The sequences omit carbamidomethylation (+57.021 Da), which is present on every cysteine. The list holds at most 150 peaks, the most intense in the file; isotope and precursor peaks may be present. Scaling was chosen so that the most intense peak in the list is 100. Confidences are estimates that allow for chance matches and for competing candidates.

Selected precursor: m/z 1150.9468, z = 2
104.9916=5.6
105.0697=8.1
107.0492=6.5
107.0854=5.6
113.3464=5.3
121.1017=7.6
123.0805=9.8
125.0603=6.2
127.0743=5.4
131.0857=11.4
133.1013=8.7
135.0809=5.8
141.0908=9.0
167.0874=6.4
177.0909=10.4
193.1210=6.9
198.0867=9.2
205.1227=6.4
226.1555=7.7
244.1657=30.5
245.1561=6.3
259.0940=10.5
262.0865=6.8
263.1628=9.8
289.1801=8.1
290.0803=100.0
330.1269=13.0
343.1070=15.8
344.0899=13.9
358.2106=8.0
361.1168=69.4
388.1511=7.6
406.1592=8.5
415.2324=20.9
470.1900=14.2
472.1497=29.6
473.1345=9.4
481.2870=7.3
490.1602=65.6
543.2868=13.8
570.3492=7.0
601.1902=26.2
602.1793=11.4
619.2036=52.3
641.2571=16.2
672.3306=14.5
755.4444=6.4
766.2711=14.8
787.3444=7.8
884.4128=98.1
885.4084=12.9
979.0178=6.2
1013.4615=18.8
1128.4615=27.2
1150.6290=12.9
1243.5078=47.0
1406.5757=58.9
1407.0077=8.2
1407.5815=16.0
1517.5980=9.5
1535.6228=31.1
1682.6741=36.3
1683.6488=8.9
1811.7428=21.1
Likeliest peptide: [Formyl]-NM[Oxidation]AEEFEYDDEPDEQGNPK (confidence 0.80)
Precursor neutral mass: 2299.879 Da
Labelled peaks: y_2 244.1657; y_3 358.2106; y_4 415.2324; y_5 543.2868; y_6 672.3306; y_7 787.3444; y_8 884.4128; y_9 1013.4615; y_10 1128.4615; y_11 1243.5078; y_12 1406.5757; y_13 1535.6228; y_14 1682.6741; y_15 1811.7428; b_2 290.0803; b_3 361.1168; b_4 490.1602; b_5 619.2036; b_6 766.2711; y_2-H2O 226.1555; y_13-H2O 1517.5980; b_3-H2O 343.1070; b_3-NH3 344.0899; b_4-H2O 472.1497; b_4-NH3 473.1345; b_5-H2O 601.1902; b_5-NH3 602.1793; a_2 262.0865; internal EE 259.0940; internal AEE 330.1269; internal EEF-H2O 388.1511; internal EEF 406.1592; internal PDEQ 470.1900; internal PDEQGN 641.2571; y_8 isotope 885.4084; y_12 isotope 1407.5815

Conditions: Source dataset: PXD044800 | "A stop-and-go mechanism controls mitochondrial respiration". The specimen is from Saccharomyces cerevisiae. Recorded for this sample: material: mitochondria. The sample was digested using trypsin. Measurements were performed with Orbitrap Exploris 480 as the instrument.